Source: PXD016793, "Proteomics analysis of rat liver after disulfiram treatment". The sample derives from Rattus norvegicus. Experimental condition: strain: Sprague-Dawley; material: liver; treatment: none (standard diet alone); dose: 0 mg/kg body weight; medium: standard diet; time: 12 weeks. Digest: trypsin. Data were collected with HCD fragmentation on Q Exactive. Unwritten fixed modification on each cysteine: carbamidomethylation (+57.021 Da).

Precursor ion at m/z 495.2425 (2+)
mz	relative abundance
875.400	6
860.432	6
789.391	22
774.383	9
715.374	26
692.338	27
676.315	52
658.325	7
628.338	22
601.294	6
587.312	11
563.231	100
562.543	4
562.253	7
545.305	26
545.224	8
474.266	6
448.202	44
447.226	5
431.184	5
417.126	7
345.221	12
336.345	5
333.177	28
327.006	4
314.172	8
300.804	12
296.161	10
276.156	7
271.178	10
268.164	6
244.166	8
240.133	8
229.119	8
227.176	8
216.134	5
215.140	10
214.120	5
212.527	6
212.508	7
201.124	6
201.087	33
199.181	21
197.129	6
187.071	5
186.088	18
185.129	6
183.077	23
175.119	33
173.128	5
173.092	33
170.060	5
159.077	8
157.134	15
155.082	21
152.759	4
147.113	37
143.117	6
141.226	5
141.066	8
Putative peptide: EALIDN(deam)GEK
Est. probability: 99%
Matched intensity: 57%
Bond coverage: 8 of 8
Residues whose order the peaks leave open: none
Identified fragments:
mz,ion
147.113,y1
157.134,AL-CO internal
159.077,GE-CO internal
173.092,a2
183.077,b2-H2O
185.129,AL internal
187.071,GE internal
199.181,LI-CO internal
201.087,b2
201.124,ID-CO internal
227.176,LI internal
229.119,ID internal
276.156,y2
296.161,b3-H2O
314.172,b3
333.177,y3
417.126,DN(deam)GE internal
431.184,y4-NH3
448.202,y4
545.224,y5-H2O
563.231,y5
676.315,y6
789.391,y7
860.432,y8